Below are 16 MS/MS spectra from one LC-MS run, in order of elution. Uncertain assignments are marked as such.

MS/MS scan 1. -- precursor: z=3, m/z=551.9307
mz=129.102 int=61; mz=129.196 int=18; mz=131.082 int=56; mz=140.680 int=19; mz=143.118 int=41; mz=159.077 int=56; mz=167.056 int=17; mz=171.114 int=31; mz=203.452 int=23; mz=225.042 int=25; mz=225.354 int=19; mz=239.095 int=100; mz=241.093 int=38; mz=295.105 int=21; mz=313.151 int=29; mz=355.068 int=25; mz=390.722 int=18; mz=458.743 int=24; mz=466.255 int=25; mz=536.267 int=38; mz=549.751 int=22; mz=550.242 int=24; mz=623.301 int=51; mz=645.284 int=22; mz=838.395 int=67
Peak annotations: {"y5": 536.267, "y6": 623.301, "y8": 838.395, "b2": 159.077, "b7": 645.284, "y1-H2O": 129.102, "a2": 131.082, "internal PSQ": 313.151}
Proposed peptides: {"SASSPSQAVSQSSSQSK isolated at M+1": "highly likely"}

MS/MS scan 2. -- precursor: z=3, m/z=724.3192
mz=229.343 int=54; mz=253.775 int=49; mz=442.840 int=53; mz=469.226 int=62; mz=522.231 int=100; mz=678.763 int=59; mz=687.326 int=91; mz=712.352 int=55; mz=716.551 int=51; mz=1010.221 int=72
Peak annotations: {"y10²⁺": 469.226, "b4": 522.231}
Proposed peptides: {"RYSDPAQN[+0.9840]GEDSSGSGGSSRR": "about even", "RYSDPAQNGEDSSGSGGSSRR isolated at M+1": "less likely"}
A deamidated peptide is hard to tell from a heavier isotope of the unmodified one.

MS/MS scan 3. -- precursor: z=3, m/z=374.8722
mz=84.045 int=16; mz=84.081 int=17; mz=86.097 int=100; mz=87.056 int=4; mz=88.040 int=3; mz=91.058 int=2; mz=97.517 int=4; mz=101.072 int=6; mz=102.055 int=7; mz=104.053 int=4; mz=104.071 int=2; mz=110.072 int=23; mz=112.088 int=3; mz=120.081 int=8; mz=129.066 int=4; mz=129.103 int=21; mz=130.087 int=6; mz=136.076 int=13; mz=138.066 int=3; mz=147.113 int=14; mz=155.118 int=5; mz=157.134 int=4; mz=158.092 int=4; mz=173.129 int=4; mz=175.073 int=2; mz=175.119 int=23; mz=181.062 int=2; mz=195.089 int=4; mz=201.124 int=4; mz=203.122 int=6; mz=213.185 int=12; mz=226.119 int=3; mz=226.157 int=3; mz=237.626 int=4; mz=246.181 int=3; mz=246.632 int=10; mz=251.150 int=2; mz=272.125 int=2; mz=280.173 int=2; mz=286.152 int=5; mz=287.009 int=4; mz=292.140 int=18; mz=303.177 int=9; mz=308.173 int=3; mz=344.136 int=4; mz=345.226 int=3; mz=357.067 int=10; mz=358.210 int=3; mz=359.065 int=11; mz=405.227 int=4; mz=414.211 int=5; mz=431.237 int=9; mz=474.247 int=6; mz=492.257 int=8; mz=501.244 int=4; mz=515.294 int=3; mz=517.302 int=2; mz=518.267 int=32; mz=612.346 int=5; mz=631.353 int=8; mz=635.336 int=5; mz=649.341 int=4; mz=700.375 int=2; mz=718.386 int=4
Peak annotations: {"y1": 175.119, "y2": 303.177, "y3": 431.237, "y4": 518.267, "y5": 631.353, "y6": 718.386, "b3": 292.140, "b4": 405.227, "b5": 492.257, "b5²⁺": 246.632, "y1-NH3": 158.092, "y2-NH3": 286.152, "y3-NH3": 414.211, "y4-NH3": 501.244, "y6-H2O": 700.375, "b5-H2O": 474.247, "b5-H2O²⁺": 237.626, "internal LS-CO": 173.129, "internal GH": 195.089, "internal LS": 201.124, "internal HL": 251.150, "internal GHL": 308.173, "imm. Q-NH3": 84.045, "imm. L/I": 86.097, "imm. Q": 101.072, "imm. H": 110.072, "imm. R-NH3": 112.088}
Proposed peptides: {"PGHLSLSQQR": "almost certain"}

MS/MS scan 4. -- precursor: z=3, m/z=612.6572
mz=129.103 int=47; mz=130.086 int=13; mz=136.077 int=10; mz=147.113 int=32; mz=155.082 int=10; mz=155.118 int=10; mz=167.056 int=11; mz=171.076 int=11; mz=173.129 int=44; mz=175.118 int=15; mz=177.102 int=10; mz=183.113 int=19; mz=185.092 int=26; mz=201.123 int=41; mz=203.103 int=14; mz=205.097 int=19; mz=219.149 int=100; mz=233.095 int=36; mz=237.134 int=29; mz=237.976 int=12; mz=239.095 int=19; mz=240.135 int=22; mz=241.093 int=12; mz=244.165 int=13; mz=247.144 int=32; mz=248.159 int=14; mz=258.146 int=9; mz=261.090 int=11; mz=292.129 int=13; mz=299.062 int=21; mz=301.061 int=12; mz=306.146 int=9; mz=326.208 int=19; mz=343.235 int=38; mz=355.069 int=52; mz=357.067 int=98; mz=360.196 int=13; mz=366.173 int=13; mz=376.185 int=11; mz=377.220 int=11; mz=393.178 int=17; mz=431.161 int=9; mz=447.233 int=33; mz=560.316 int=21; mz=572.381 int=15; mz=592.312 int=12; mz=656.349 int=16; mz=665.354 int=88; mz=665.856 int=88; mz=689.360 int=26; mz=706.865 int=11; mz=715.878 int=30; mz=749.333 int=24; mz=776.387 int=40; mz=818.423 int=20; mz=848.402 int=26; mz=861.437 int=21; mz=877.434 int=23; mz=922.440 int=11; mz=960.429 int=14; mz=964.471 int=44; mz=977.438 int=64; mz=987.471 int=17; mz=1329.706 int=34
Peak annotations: {"y1": 147.113, "y3": 343.235, "y5": 572.381, "y13": 1329.706, "y13²⁺": 665.354, "y14²⁺": 715.878, "y17²⁺": 861.437, "b2": 201.123, "b3": 258.146, "y1-H2O": 129.103, "y1-NH3": 130.086, "y3-NH3": 326.208, "y13-H2O²⁺": 656.349, "y14-H2O²⁺": 706.865, "b2-H2O": 183.113, "b3-H2O": 240.135, "a2": 173.129, "internal SGF": 292.129, "internal GFT": 306.146, "internal SGFT": 393.178, "y13²⁺ 13C": 665.856}
Proposed peptides: {"LSGFTPGESSGKDTKPVK isolated at M+1": "highly likely"}

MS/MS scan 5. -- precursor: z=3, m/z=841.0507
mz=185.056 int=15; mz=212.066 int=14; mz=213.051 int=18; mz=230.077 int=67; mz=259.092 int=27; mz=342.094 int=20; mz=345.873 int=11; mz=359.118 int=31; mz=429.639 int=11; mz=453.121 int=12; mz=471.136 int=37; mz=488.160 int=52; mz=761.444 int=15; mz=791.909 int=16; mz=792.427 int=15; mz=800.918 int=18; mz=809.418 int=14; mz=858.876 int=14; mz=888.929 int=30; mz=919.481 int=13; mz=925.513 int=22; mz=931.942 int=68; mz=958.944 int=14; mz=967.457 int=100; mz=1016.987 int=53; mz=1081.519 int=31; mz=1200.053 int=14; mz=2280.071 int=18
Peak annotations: {"y7": 919.481, "y16²⁺": 931.942, "y17²⁺": 967.457, "y18²⁺": 1016.987, "y19²⁺": 1081.519, "b2": 230.077, "b3": 359.118, "b4": 488.160, "y17-NH3²⁺": 958.944, "b2-H2O": 212.066, "b2-NH3": 213.051, "b3-NH3": 342.094, "b4-NH3": 471.136, "internal EE": 259.092}
Proposed peptides: {"DNEEVASNQEAGEIDRETEKEK isolated at M+1": "highly likely"}

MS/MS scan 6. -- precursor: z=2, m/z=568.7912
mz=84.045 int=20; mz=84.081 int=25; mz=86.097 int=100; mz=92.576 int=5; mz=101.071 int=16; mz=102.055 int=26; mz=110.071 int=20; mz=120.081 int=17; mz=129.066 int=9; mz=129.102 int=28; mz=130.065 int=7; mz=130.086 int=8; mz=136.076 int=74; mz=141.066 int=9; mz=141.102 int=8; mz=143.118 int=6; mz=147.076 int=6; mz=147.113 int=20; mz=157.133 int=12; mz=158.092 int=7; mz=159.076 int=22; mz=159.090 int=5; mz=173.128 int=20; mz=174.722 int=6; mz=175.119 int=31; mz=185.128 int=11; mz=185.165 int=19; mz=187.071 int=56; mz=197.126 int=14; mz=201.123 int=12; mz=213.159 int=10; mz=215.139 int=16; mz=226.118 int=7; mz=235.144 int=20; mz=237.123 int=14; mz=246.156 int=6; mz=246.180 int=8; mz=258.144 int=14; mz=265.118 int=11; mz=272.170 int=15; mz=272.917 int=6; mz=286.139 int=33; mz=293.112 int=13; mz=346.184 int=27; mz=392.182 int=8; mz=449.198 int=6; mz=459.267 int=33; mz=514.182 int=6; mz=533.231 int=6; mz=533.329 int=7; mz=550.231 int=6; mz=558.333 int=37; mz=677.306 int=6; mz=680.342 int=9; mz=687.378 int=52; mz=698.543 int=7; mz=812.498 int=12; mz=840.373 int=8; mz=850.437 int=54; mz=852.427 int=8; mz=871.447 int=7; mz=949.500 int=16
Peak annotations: {"y1": 175.119, "y3": 346.184, "y4": 459.267, "y5": 558.333, "y6": 687.378, "y7": 850.437, "y8": 949.500, "b2": 187.071, "b3": 286.139, "b4": 449.198, "b6": 677.306, "y1-NH3": 158.092, "a2": 159.076, "a3": 258.144, "internal VI-CO": 185.165, "internal VI": 213.159, "internal YE-CO": 265.118, "internal YE": 293.112, "internal EVY": 392.182, "imm. E-H2O": 84.045, "imm. L/I": 86.097, "imm. E": 102.055, "imm. Y": 136.076}
Proposed peptides: {"GEVYEVIGNR isolated at M+1": "almost certain"}

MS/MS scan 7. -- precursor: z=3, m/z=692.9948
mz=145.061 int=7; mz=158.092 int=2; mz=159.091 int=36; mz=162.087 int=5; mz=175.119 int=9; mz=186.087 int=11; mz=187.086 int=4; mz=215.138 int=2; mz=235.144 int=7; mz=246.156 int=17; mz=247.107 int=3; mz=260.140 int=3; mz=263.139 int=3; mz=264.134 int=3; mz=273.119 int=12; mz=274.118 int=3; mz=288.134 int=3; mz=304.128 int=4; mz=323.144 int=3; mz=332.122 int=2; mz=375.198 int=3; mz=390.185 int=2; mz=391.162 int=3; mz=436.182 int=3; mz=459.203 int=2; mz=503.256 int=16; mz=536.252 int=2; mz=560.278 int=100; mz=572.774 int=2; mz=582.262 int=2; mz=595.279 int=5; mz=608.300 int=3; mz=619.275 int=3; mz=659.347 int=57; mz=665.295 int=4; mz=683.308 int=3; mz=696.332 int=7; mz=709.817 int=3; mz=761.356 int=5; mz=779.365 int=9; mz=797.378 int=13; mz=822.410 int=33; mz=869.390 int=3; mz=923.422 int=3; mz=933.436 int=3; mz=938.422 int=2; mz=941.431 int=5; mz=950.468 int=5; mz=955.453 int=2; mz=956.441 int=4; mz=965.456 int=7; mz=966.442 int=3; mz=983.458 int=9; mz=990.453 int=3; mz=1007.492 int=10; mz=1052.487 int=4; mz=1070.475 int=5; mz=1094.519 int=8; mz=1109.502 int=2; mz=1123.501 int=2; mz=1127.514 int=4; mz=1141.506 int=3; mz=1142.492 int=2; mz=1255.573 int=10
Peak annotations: none
Proposed peptides: none found

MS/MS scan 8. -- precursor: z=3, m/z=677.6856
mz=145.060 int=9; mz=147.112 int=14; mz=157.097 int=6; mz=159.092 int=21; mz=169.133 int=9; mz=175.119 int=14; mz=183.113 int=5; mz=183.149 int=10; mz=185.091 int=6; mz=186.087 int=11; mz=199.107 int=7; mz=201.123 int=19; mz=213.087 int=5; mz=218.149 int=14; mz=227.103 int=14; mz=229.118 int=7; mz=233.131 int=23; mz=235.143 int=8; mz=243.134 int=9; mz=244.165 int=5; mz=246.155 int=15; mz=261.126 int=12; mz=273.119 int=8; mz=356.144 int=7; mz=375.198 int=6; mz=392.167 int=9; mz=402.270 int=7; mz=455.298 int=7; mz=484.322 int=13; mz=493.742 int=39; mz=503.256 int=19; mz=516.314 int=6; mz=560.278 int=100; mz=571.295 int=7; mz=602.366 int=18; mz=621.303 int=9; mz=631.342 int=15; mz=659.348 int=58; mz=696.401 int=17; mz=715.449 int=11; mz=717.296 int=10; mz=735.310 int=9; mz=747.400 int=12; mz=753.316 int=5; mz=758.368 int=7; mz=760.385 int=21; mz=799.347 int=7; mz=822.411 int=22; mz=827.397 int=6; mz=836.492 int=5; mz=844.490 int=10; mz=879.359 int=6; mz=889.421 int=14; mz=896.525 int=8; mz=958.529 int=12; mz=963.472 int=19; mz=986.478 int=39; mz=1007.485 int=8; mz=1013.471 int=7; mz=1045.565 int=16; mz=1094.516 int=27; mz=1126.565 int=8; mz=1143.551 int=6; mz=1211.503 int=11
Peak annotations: {"y1": 147.112, "y2": 218.149, "y4": 402.270, "y5": 516.314, "y6": 631.342, "y7": 760.385, "y8": 889.421, "y9": 986.478, "y9²⁺": 493.742, "b5": 455.298, "b6": 602.366, "b7": 715.449, "b8": 844.490, "b10": 958.529, "b11": 1045.565, "b15²⁺": 758.368, "y2-NH3": 201.123, "internal PEE": 356.144}
Proposed peptides: {"KVVGAFLEGGSPEEN[+0.9840]NAIAK": "highly likely"}

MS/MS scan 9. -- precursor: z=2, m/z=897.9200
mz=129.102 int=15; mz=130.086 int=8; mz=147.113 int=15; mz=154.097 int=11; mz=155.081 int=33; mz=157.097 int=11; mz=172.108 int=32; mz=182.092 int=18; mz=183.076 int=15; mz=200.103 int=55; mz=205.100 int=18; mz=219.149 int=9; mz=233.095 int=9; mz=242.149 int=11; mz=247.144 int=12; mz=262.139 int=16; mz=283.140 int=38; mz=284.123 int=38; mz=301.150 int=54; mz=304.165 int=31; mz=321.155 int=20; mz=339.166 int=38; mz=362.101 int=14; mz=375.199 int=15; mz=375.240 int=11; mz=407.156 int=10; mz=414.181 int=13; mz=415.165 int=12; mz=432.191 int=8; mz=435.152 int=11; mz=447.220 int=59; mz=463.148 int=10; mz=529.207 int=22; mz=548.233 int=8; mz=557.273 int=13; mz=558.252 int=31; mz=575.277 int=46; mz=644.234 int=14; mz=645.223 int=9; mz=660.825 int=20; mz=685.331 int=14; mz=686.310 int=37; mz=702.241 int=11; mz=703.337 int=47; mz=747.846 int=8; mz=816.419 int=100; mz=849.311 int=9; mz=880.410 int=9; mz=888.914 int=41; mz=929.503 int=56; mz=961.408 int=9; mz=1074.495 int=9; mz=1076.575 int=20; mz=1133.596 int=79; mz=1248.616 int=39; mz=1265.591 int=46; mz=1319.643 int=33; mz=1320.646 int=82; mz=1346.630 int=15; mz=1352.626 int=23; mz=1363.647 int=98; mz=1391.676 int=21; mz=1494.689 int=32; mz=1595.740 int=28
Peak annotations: {"y1": 147.113, "y2": 262.139, "y4": 447.220, "y5": 575.277, "y6": 703.337, "y7": 816.419, "y8": 929.503, "y9": 1076.575, "y10": 1133.596, "y11": 1248.616, "y12": 1363.647, "y13": 1494.689, "y13²⁺": 747.846, "y14": 1595.740, "b2": 200.103, "b3": 301.150, "b4": 432.191, "y1-H2O": 129.102, "y1-NH3": 130.086, "y5-H2O": 557.273, "y5-NH3": 558.252, "y6-H2O": 685.331, "y6-NH3": 686.310, "y12-NH3": 1346.630, "b2-H2O": 182.092, "b2-NH3": 183.076, "b3-H2O": 283.140, "b3-NH3": 284.123, "b4-H2O": 414.181, "b4-NH3": 415.165, "b5-H2O": 529.207, "b6-H2O": 644.234, "b6-NH3": 645.223, "b7-NH3": 702.241, "b8-NH3": 849.311, "b9-H2O": 961.408, "b10-H2O": 1074.495, "a2": 172.108, "parent-H2O²⁺": 888.914, "internal TM-CO": 205.100, "internal TM": 233.095, "internal LQ": 242.149, "internal MN[+0.9840]D": 362.101, "internal N[+0.9840]DGF": 435.152, "internal TMN[+0.9840]D": 463.148}
Proposed peptides: {"QATMN[+0.9840]DGFILQQGQDK": "almost certain"}

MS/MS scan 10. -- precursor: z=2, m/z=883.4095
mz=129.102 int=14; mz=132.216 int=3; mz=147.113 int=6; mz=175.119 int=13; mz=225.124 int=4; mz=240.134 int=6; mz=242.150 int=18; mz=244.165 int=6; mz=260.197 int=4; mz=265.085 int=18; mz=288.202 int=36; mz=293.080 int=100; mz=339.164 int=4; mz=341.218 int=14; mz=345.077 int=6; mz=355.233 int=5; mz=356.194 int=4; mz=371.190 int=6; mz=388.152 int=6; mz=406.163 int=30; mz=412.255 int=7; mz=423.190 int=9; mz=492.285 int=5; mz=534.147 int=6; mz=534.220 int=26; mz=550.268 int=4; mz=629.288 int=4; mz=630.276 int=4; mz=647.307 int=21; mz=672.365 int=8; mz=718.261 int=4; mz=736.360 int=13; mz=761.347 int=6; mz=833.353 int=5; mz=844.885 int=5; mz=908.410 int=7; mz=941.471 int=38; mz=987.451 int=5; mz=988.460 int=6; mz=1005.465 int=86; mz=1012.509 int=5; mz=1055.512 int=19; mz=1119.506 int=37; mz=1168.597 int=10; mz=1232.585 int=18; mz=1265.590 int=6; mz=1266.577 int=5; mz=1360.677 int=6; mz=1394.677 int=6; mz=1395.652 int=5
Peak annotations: {"y1": 175.119, "y2": 288.202, "y4": 550.268, "y6": 736.360, "y8": 908.410, "y9": 1005.465, "y10": 1119.506, "y11": 1232.585, "b2": 293.080, "b3": 406.163, "b4": 534.220, "b5": 647.307, "b6": 761.347, "y6-CH4SO": 672.365, "y9-CH4SO": 941.471, "y9-H2O": 987.451, "y10-CH4SO": 1055.512, "y11-CH4SO": 1168.597, "b3-H2O": 388.152, "b5-H2O": 629.288, "b5-NH3": 630.276, "a2": 265.085, "internal LQ": 242.150, "internal LQL": 355.233, "internal QLN": 356.194, "internal ELQ": 371.190, "y9-H2O 13C": 988.460}
Proposed peptides: {"M[+31.9898]ELQLNPGDSVM[+15.9949]DIR": "highly likely"}

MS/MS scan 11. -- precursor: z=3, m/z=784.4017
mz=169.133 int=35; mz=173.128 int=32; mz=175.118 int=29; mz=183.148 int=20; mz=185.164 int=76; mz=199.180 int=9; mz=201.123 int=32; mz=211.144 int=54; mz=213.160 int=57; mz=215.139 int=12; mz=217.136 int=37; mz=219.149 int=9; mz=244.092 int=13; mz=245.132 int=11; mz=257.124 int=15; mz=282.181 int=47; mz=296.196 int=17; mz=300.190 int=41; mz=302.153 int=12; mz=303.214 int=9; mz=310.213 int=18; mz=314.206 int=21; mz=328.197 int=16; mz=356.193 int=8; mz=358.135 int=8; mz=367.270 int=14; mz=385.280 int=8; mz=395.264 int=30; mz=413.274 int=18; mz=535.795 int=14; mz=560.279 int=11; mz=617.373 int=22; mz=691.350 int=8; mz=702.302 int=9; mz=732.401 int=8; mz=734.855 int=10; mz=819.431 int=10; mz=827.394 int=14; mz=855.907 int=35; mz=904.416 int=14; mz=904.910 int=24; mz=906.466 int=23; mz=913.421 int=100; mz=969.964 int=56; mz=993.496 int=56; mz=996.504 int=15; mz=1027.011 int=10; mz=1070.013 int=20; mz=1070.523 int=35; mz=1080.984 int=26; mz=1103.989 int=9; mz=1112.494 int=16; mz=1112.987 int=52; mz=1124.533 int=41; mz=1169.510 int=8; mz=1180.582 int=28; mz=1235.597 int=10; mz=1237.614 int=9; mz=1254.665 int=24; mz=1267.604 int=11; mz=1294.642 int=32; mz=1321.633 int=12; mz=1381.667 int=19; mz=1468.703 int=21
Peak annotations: {"y1": 175.118, "y2": 303.214, "y5": 617.373, "y6": 732.401, "y7": 819.431, "y8": 906.466, "y9": 993.496, "y10": 1124.533, "y11": 1237.614, "y12": 1294.642, "y13": 1381.667, "y14": 1468.703, "y14²⁺": 734.855, "y16²⁺": 827.394, "y17²⁺": 855.907, "y18²⁺": 913.421, "y19²⁺": 969.964, "y21²⁺": 1070.013, "b2": 213.160, "b3": 300.190, "b4": 413.274, "y18-H2O²⁺": 904.416, "y18-NH3²⁺": 904.910, "b3-H2O": 282.181, "b4-H2O": 395.264, "a2": 185.164, "a4": 385.280, "internal LS-CO": 173.128, "internal LS": 201.123, "internal LM-CO": 217.136, "internal LM": 245.132, "internal LSL-H2O": 296.196, "internal GLM": 302.153, "internal LSL": 314.206, "internal N[+0.9840]GGQ": 358.135, "y21²⁺ 13C": 1070.523}
Proposed peptides: {"VLSLLN[+0.9840]GGQSSGLMSSSDNTVKR": "almost certain"}

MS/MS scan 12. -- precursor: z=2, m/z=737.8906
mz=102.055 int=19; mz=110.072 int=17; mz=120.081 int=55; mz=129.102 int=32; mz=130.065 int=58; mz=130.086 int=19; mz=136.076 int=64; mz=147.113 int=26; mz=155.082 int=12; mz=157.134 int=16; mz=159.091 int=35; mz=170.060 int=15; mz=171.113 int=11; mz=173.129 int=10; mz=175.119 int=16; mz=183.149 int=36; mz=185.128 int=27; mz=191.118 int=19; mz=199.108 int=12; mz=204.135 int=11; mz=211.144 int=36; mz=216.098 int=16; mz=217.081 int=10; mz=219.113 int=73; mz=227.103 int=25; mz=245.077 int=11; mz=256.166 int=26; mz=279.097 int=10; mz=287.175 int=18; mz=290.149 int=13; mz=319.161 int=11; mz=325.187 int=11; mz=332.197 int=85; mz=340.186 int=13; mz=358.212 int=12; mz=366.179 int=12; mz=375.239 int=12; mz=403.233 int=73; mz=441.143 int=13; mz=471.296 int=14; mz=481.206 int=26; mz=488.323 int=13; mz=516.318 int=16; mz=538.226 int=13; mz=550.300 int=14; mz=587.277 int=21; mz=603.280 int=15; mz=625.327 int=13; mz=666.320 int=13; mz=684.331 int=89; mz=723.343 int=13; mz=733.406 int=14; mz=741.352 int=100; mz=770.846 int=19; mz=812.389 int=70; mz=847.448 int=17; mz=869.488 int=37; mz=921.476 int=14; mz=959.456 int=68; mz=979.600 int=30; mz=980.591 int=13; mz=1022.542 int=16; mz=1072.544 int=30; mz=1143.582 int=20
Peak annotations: {"y1": 147.113, "y2": 204.135, "y3": 319.161, "y6": 587.277, "y7": 684.331, "y8": 741.352, "y9": 812.389, "y10": 959.456, "y11": 1072.544, "y12": 1143.582, "b2": 219.113, "b3": 332.197, "b4": 403.233, "b5": 516.318, "y1-H2O": 129.102, "y1-NH3": 130.086, "a2": 191.118, "a4": 375.239, "a5": 488.323, "internal GP": 155.082, "internal AL-CO": 157.134, "internal AL": 185.128, "internal ALA": 256.166, "internal PPGN": 366.179, "internal PPGNN[+0.9840]": 481.206, "internal PPGNN[+0.9840]G": 538.226, "imm. F": 120.081}
Proposed peptides: {"FALALFAGPPGNN[+0.9840]GK": "almost certain"}

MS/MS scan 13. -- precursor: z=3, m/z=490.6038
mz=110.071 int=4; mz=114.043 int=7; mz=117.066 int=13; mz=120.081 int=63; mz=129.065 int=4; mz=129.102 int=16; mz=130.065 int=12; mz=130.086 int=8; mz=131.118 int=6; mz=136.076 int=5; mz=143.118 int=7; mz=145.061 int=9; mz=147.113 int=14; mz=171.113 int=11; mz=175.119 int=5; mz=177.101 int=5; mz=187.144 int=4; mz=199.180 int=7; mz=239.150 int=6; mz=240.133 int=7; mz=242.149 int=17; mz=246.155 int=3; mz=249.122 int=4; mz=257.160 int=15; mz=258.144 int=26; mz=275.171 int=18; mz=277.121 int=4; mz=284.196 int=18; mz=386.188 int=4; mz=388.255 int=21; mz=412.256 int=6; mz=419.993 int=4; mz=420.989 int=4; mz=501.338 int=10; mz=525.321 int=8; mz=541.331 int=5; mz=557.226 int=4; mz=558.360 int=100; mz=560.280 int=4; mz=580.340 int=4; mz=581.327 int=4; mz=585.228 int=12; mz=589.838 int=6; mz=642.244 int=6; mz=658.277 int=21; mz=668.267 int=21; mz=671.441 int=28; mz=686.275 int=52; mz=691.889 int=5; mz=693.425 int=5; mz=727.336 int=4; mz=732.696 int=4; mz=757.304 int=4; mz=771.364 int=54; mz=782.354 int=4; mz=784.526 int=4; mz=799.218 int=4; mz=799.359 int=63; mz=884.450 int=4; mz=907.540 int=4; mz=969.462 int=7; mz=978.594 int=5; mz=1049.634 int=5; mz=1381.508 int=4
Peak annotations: none
Proposed peptides: unidentified

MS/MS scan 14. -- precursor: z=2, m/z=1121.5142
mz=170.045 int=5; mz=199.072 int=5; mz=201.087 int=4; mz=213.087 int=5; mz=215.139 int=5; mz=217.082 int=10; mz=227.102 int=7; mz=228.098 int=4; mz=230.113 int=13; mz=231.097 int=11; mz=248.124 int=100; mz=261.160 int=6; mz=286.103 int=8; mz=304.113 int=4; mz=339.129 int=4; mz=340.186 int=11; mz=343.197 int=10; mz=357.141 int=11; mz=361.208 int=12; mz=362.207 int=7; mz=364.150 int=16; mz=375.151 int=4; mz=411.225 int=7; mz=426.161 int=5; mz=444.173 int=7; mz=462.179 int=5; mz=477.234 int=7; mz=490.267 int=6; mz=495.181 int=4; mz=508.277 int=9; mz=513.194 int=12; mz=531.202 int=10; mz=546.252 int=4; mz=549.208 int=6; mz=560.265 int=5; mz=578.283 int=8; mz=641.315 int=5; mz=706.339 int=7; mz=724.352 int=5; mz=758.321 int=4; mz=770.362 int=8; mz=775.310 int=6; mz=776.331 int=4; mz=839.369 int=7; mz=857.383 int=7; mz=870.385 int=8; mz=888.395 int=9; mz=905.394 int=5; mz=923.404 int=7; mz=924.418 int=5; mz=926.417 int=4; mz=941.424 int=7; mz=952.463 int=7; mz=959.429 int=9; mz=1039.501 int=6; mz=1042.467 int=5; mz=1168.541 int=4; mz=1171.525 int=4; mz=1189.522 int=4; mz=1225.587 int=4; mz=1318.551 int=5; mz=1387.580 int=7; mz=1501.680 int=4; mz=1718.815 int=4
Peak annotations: {"y2": 248.124, "y3": 361.208, "y4": 508.277, "y6": 724.352, "b2": 217.082, "b3": 304.113, "b4": 375.151, "b5": 462.179, "b6": 549.208, "b8": 775.310, "b9": 888.395, "b10": 959.429, "b12": 1189.522, "b13": 1318.551, "y2-H2O": 230.113, "y2-NH3": 231.097, "y3-H2O": 343.197, "y4-H2O": 490.267, "y6-H2O": 706.339, "b2-H2O": 199.072, "b3-H2O": 286.103, "b4-H2O": 357.141, "b5-H2O": 444.173, "b6-H2O": 531.202, "b9-H2O": 870.385, "b10-H2O": 941.424, "b11-H2O": 1042.467, "b14-H2O": 1387.580, "internal LT": 215.139, "internal PE": 227.102, "internal FL": 261.160, "internal PEL": 340.186, "internal FLT": 362.207, "internal SEF": 364.150, "internal PELA": 411.225, "internal ISEF": 477.234, "internal PELATE": 641.315}
Proposed peptides: {"ESSASSPELATEESISEFLTQ": "almost certain"}

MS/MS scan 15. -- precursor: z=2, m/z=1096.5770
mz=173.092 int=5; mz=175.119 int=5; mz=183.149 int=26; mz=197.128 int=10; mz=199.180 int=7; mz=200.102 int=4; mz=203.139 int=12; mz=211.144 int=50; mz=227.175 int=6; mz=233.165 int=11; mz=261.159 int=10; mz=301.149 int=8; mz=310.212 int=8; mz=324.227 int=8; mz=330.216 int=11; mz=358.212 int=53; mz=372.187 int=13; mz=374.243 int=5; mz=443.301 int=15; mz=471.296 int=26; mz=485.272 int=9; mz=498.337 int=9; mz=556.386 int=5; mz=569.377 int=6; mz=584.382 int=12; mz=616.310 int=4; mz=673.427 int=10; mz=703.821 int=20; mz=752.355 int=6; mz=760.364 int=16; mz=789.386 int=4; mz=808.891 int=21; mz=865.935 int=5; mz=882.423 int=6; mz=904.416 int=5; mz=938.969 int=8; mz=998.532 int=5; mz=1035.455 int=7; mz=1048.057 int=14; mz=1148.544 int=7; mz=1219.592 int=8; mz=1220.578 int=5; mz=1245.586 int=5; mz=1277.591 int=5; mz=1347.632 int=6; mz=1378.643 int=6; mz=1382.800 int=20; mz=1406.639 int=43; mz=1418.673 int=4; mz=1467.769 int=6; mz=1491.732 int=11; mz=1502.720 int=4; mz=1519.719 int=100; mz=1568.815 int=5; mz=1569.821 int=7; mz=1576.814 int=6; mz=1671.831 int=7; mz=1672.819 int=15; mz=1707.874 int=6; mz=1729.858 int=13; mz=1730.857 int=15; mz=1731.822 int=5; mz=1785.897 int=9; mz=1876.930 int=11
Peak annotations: {"y2": 203.139, "y6": 673.427, "y14": 1707.874, "b2": 173.092, "b3": 301.149, "b4": 372.187, "b5": 485.272, "b6": 616.310, "b10": 1148.544, "b11": 1277.591, "b12": 1406.639, "b12²⁺": 703.821, "b13": 1519.719, "b13²⁺": 760.364, "b14²⁺": 808.891, "b15": 1729.858, "b16": 1876.930, "b16²⁺": 938.969, "a12": 1378.643, "a13": 1491.732, "internal LP-CO": 183.149, "internal IL-CO": 199.180, "internal AQ": 200.102, "internal LP": 211.144, "internal IL": 227.175, "internal LF-CO": 233.165, "internal LF": 261.159, "internal LPL": 324.227, "internal PLF": 358.212, "internal LFI": 374.243, "internal LPLF": 471.296, "internal PLFIL": 584.382, "b15 13C": 1730.857}
Proposed peptides: {"TAQALMDFNREELPLFILA": "almost certain"}

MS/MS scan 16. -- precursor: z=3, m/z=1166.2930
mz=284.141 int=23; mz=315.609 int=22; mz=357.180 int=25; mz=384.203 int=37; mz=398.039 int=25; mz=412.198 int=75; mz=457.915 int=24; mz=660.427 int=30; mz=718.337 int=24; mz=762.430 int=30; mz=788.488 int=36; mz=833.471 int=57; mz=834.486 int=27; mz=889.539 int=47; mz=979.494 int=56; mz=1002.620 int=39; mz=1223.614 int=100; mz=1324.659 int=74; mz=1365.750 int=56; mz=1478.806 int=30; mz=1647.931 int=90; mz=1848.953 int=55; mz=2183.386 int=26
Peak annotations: {"y8": 979.494, "y10": 1223.614, "y11": 1324.659, "y15": 1848.953, "b3": 384.203, "b7": 762.430, "b8": 833.471, "b16": 1647.931, "internal PW": 284.141, "internal PWQ": 412.198}
Proposed peptides: {"HVFPPALAPSLSFIGLPWQITPFPMFELQSK isolated at M+1": "about even"}

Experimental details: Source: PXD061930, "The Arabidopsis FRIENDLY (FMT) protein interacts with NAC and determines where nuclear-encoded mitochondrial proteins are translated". Material from Arabidopsis thaliana was analysed. The study asks which proteins are near the Arabidopsis FRIENDLY (FMT) protein during translation, using TurboID proximity labelling. Seedlings expressing Turbo-FMT or the Turbo-YFP control were labelled with biotin, with or without prior cycloheximide to block translation. Biotinylated proteins were purified and identified by LC-MS/MS. Experimental condition: material: seedlings; time: 8 days growth, 6 h biotin labelling; medium: liquid medium; extract: streptavidin-purified biotinylated proteins, on-bead trypsin digest. Protease: trypsin. The measurements were made on Q Exactive Plus.